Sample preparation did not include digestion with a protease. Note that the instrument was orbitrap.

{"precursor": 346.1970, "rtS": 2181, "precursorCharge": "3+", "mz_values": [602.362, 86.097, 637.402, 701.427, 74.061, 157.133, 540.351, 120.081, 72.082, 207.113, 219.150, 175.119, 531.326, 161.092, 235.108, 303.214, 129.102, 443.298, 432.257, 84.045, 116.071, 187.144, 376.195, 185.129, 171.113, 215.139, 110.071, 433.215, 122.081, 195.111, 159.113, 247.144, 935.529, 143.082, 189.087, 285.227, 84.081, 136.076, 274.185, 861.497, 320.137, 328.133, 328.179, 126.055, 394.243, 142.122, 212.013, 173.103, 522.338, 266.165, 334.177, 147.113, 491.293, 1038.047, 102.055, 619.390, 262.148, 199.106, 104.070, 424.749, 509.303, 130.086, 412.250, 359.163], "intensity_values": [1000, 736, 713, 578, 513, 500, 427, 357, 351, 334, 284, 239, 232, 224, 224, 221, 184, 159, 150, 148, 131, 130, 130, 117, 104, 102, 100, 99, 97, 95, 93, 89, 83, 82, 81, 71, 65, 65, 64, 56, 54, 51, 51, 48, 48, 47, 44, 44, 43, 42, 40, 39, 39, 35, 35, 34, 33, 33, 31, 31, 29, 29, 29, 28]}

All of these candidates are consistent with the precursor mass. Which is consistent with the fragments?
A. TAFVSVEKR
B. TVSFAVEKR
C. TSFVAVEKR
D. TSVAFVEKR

The answer is C, TSFVAVEKR.

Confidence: 99%
Annotation: 175.119 y1; 303.214 y2; 432.257 y3; 531.326 y4; 266.165 y4++; 602.362 y5; 701.427 y6; 424.749 y7++; 935.529 y8; 189.087 b2; 74.061 a1; 161.092 a2; 334.177 int SFV; 72.082 Imm-V; 84.045 Imm-E-H2O; 84.081 Imm-K-NH3; 102.055 Imm-E; 120.081 Imm-F